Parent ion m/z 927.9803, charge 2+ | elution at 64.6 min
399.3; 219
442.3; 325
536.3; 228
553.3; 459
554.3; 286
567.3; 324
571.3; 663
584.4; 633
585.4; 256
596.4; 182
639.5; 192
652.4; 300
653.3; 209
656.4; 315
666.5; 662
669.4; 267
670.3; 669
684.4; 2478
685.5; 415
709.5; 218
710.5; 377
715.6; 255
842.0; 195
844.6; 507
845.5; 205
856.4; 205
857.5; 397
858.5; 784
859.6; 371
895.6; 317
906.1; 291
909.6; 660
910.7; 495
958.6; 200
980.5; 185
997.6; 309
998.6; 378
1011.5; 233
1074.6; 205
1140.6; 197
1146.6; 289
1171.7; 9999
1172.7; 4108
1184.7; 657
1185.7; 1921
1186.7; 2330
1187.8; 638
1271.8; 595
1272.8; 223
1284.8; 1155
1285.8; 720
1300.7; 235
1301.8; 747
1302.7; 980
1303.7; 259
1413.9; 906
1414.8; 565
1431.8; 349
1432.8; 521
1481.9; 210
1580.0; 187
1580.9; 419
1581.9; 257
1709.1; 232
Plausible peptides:
1. GDLGVEIPTEEMPIVQK: 99%
Modifications: none
Formula: C81H135N19O28S
Calculated mass: 1853.9445 Da
Error: +0.9 ppm
Matched intensity: 61%
Bond coverage: 10 of 16
Taxon: Clostridioides difficile
Measured neutral mass: 1853.946 Da
Order not fixed by the main ion series: G1-V5, T9-E10, P13-I14
Fragment annotation: y10 = 1171.7 | y10 iso1 = 1172.7 | b7 = 684.4 | y11 = 1284.8 | y12 = 1413.9 | y11 iso1 = 1285.8 | b6 = 571.3 | b7-H2O = 666.5 | y5 = 584.4 | b12 = 1271.8 | y12 iso1 = 1414.8 | y7 = 844.6 | b6-H2O = 553.3 | b15 = 1580.9 | b7 iso1 = 685.5 | b5 = 442.3 | a7 = 656.4 | b15 iso1 = 1581.9 | y5 iso1 = 585.4 | y6 = 715.6 | b10 = 1011.5 | b16 = 1709.1 | b12 iso1 = 1272.8 | b14 = 1481.9 | y7 iso1 = 845.5 | y9 = 1074.6 | b11 = 1140.6

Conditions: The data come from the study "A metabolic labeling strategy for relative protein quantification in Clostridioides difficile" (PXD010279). Taxonomy: Clostridioides difficile 630. Experimental condition: strain: 630Δerm; material: cells; extract: cytosolic protein fraction; medium: brain heart infusion (BHI) complex medium; time: late exponential phase; internal standard: 15N-labelled cells grown on 15N-CDCM. The proteins had been digested by trypsin. Acquisition details: instrument LTQ Orbitrap Velos, fragmentation CID. MS2 resolution: low (0.5 m/z tolerance).